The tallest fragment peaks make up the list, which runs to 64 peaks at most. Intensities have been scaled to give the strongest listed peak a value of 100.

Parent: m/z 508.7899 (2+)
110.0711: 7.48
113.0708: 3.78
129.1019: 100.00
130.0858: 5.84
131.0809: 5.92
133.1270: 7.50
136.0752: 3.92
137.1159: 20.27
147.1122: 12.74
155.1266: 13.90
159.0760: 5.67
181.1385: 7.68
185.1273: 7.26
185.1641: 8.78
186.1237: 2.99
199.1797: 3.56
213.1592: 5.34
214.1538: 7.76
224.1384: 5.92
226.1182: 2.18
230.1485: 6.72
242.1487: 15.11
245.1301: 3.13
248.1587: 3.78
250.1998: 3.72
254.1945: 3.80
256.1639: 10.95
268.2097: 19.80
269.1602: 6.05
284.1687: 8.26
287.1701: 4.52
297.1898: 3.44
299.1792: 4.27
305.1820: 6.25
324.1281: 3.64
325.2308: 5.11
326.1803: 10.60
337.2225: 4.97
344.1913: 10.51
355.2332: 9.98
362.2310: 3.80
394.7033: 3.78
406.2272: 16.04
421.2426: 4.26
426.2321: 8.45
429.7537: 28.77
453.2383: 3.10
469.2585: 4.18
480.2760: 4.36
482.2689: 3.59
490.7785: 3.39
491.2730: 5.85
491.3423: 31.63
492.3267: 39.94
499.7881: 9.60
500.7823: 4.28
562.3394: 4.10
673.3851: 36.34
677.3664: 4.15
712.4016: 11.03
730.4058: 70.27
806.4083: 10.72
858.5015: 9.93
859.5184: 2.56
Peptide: GTKGPGITGTK
Reliability: 0.99
Next best: nothing close
Modifications: none
Molecular formula: C43H77N13O15
Mass error: -0.9 ppm
Species: Homo sapiens
Order taken from the database: P5-I7
Peak labels: 129.1019: y1-H2O, 730.4058: y8, 673.3851: y7, 429.7537: y9 2+, 406.2272: y4, 147.1122: y1, 712.4016: b8, 326.1803: b4-H2O, 344.1913: b4, 858.5015: y9, 499.7881: parent-H2O 2+, 426.2321: int(PGITG), 230.1485: y2-H2O, 305.1820: y3, 269.1602: b3-H2O, 131.0809: a2, 130.0858: y1-NH3, 159.0760: b2, 287.1701: b3, 480.2760: y10 2+, 421.2426: y9-NH3 2+, 248.1587: y2

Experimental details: The sample was obtained from Homo sapiens. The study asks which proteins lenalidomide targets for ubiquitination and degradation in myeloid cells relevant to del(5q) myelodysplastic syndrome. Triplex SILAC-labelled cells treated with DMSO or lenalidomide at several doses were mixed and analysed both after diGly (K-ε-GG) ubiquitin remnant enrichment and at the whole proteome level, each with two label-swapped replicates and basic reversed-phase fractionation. Sample details: extract: whole proteome; method: triplex SILAC (light/medium/heavy), basic reversed-phase fractionation, Q Exactive; silac mix: light lenalidomide 1 uM, medium lenalidomide 10 uM, heavy DMSO; fraction: 12. Proteolysis: trypsin. The fragments were produced by HCD.